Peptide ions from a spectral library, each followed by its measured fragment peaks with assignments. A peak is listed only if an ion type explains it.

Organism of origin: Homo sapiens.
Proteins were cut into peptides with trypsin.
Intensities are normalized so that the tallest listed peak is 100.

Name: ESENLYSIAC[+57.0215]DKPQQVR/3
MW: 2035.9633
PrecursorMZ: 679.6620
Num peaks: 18
175.118 22 y1+
199.070 13 b2-H2O+
217.081 4 b2+
328.111 4 b3-H2O+
339.166 2 internal ENL-H2O
357.176 2 internal ENL
442.155 11 b4-H2O+
555.237 14 b5-H2O+
627.355 55 y5+
755.451 23 y6+
846.431 5 y14++
870.472 3 y7+
1030.508 31 y8+
1101.547 24 y9+
1214.622 16 y10+
1301.660 67 y11+
1464.720 100 y12+
1577.804 17 y13+
Posterior probability: 0.99

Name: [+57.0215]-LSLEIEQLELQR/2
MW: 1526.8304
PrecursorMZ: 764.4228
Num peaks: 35
143.119 100 a1+
171.114 2 b1+
173.129 3 internal SL-CO
175.120 12 y1+
201.124 4 internal SL
215.141 3 internal LE-CO
230.151 14 a2+
240.136 36 b2-H2O+
243.137 8 internal LE
258.146 32 b2+
286.149 2 y2-NH3+
303.178 7 y2+
330.169 5 internal SLE
353.221 30 b3-H2O+
356.220 3 internal LEI
399.234 1 y3-NH3+
416.264 16 y3+
472.281 2 a4+
500.275 38 b4+
528.286 1 y4-NH3+
545.305 23 y4+
658.393 17 y5+
786.450 31 y6+
870.465 2 b7+
897.477 3 y7-H2O+
898.463 3 y7-NH3+
915.495 88 y7+
1011.549 1 y8-NH3+
1028.579 79 y8+
1139.615 3 y9-H2O+
1157.620 87 y9+
1253.671 2 y10-NH3+
1270.707 96 y10+
1339.732 11 y11-H2O+
1357.739 62 y11+
Posterior probability: 0.85